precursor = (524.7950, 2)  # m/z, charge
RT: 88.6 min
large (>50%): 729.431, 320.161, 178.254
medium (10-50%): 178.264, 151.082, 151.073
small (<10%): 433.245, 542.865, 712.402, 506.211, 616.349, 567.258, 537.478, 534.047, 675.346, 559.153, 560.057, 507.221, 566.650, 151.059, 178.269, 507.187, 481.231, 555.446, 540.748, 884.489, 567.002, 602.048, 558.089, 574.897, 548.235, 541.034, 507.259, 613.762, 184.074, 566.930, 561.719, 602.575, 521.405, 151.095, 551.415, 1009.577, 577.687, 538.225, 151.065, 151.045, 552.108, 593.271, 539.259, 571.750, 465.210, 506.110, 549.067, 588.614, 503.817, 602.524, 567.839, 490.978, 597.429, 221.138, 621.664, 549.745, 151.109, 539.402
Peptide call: FIIQNIPGF
Chance of being right: 0.90
Modifications: none | Formula: C52H77N11O12 | Calculated mass: 1047.5753 Da | Precursor error: +0.1 ppm | Matched intensity: 41% | Bonds covered: 3 of 8 | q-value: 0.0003
Peak labels: y3+ = 320.16, y4+ = 433.25, b5+ = 616.35, y6+ = 675.35, b6-NH3+ = 712.40, b6+ = 729.43, y8-NH3+ = 884.49

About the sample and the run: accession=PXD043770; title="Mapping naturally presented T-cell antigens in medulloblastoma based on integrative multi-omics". Organism(s): Homo sapiens. Experimental condition: material: brain tumor tissue; clinical group: medulloblastoma; extract: HLA class I immunoprecipitation (W6/32). These peptides were analyzed without prior protease digestion. Instrument: Orbitrap Fusion Lumos, CID.